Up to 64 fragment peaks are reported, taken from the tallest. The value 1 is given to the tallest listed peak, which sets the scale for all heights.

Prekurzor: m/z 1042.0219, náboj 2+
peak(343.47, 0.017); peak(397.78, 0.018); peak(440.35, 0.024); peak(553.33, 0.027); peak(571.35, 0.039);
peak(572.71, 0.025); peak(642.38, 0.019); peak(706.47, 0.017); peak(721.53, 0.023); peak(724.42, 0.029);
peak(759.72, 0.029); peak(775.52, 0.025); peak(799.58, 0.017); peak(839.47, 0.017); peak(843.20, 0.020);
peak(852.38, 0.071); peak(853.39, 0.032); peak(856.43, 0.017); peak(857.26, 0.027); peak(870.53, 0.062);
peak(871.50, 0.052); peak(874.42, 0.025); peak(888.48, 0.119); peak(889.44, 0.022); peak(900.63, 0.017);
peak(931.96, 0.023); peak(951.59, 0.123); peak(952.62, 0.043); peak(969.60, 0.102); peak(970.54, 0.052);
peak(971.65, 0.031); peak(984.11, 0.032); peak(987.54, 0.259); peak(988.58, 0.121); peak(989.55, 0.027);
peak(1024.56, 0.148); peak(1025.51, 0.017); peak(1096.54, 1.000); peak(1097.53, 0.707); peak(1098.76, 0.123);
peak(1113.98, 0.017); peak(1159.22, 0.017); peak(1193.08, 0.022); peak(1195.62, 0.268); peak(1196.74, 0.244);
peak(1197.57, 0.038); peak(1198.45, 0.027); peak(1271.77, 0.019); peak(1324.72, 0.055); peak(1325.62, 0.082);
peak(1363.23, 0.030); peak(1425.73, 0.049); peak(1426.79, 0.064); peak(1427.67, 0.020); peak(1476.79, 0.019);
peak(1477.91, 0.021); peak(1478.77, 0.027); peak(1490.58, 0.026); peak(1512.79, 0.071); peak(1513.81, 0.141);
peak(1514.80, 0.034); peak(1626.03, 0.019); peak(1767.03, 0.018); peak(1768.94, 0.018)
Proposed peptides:
- SAADLISTEVPDYQYLAAR (likely, 65%)
- SAADLISTDIPDYQYLAAR (long shot, 30%)
More than one peptide fits the precursor and some of the fragments.
Observed mass: 2082.029 Da
Explained peaks, taking the likeliest candidate: 721.53: y6, 1096.54: y9, 1195.62: y10, 1324.72: y11, 1425.73: y12, 1512.79: y13, 571.35: b6, 888.48: b9, 987.54: b10, 440.35: b5-18, 553.33: b6-18, 969.60: b10-18, 889.44: b9 13C, 988.58: b10 13C, 1097.53: y9 13C, 1196.74: y10 13C

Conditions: Organisms in this study: Bathymodiolus thermophilus and Bathymodiolus azoricus. Recorded for this sample: material: gill tissue. Cleaved with trypsin. Fragment m/z values are accurate only to about 0.5.